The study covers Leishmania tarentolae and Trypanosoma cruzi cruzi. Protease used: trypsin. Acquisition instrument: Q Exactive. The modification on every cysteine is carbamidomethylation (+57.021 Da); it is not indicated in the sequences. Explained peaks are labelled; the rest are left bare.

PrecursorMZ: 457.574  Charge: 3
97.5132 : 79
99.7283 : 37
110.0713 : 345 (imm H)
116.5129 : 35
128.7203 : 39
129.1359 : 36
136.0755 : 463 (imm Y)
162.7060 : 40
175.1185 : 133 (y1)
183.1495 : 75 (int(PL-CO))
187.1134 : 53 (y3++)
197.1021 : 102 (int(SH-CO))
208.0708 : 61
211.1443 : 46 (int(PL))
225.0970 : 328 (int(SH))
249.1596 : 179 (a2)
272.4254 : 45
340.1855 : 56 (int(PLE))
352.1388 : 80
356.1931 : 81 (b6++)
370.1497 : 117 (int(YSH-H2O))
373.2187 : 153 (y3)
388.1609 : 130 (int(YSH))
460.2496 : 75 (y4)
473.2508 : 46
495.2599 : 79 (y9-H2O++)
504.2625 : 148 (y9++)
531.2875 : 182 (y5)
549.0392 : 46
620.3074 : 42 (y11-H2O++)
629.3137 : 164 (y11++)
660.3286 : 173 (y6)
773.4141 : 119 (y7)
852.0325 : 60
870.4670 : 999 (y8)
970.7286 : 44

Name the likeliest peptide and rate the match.
LYSHPLEASPTR [0.99]

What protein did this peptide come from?
Small ribosomal subunit protein mS29 (C3747_202g20, A0A2V2VYK7, Trypanosoma cruzi), residues 57 to 68 (not unique: other genes encoding it, 1).